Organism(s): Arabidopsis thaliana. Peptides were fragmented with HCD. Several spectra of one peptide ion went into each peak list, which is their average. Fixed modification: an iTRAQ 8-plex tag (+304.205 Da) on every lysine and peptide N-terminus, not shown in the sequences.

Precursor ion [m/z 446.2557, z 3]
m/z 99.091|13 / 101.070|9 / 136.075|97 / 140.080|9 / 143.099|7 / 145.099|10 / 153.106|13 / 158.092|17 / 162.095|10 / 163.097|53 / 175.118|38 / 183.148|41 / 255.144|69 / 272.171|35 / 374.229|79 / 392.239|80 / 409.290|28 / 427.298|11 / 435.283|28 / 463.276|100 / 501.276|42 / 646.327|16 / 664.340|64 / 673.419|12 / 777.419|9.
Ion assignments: 175.118 y1 | 272.171 y2 | 501.276 y4 | 664.340 y5 | 777.419 y6 | 392.239 b1 | 463.276 b2 | 673.419 b4 | 158.092 y1-NH3 | 255.144 y2-NH3 | 646.327 y5-H2O | 435.283 a2 | 101.070 Imm-Q | 136.075 Imm-Y
Peptide candidates:
#1 SAPIYTQPR: firm, 99%
Modifications: only the fixed ones; Elemental formula: C53[13C]7H97N16[15N]O17; Theoretical neutral mass: 1335.7454 Da; Protein: Glucose-1-phosphate adenylyltransferase small subunit, chloroplastic (APS1, P55228); Protein positions: 377-385